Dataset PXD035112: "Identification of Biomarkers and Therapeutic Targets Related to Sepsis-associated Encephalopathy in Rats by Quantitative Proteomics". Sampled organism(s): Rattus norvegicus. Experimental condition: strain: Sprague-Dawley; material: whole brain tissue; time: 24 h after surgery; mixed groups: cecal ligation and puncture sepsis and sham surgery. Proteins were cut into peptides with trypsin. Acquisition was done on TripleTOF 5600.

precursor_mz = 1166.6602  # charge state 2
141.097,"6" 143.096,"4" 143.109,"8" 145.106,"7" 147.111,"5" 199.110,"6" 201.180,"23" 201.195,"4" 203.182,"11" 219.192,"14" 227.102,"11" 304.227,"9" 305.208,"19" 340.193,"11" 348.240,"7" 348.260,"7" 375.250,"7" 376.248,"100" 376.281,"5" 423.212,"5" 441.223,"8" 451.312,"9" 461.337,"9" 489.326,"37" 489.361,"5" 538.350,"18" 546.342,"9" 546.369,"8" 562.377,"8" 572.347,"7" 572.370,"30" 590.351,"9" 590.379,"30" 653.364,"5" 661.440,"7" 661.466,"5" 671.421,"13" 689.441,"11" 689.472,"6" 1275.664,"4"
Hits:
1) [iTRAQ8plex]-ALTVPELTQQM[Oxidation]FDSK[iTRAQ8plex]: firm
Modified residues: an iTRAQ 8-plex tag on the N-terminus, oxidation on M11 and an iTRAQ 8-plex tag on K15 | Monoisotopic mass: 2331.2606 Da | Precursor error: +19.4 ppm | Matched intensity: 60% | Bond coverage: 7 of 14 | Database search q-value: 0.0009 | Observed mass: 2331.306 Da
Matched peaks:
internal PE	227.102
tag ion	305.208
a_1	348.260
b_1	376.248
y_1	451.312
a_2	461.337
b_2	489.326
y_2	538.350
a_3	562.377
b_3-H2O	572.370
b_3	590.379
y_3	653.364
b_4-H2O	671.421
b_4	689.441